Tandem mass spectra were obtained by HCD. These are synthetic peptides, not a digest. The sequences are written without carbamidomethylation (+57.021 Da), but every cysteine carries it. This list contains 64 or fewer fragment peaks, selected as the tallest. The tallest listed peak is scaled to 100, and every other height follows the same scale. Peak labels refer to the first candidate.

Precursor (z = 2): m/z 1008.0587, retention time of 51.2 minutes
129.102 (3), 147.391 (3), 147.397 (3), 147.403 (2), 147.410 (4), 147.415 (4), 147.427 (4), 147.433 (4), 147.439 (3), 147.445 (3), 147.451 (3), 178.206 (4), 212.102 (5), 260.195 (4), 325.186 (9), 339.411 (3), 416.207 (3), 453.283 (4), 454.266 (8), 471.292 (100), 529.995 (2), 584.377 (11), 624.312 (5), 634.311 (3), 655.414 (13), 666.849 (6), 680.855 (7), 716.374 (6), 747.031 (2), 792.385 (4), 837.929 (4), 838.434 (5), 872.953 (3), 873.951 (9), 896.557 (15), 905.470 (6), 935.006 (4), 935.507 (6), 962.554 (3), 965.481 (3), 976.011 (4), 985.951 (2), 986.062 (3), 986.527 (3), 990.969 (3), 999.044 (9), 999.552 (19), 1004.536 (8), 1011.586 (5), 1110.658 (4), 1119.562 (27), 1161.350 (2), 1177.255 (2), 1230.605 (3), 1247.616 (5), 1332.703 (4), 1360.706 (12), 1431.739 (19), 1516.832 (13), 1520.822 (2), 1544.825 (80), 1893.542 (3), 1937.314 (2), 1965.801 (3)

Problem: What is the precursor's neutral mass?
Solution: 2014.103 Da. Working: subtract the proton mass 1.00728 from the m/z, then multiply by 2.

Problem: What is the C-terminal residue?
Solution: Lysine, symbol K.

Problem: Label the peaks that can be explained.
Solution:
y2 +LK 260.195
y4 +PN 471.292
y5 +L 584.377
y6 +A 655.414
y8 +QI 896.557
y9 +D 1011.586
y10 +V 1110.658
b3 +VCR 416.207
b5 +AF 634.311
b7 +SA 792.385
b8 +L 905.470
b9 +V 1004.536
b10 +D 1119.562
b11 +Q 1247.616
b11++ 624.312
b12 +I 1360.706
b12++ 680.855
b13 +A 1431.739
b13++ 716.374
b14 +L 1544.825
b17++ +PNL 935.006
y1-H2O 129.102
y4-H2O 453.283
y4-NH3 454.266
b9-H2O 986.527
b11-NH3 1230.605
a12 1332.703
a14 1516.832
parent-H2O++ 999.044
parent-NH3++ 999.552
int(PN) 212.102
int(LPN) 325.186
b17++ 13C 935.507

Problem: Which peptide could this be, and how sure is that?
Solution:
1) VCRAFSALVDQIALPNLK: confident

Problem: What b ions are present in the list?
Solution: b3, b5, b7, b8, b9, b10, b11, b12, b13, b14 and b17.

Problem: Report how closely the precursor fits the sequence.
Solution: Calculated m/z 1008.0590 implies an error of -0.3 ppm.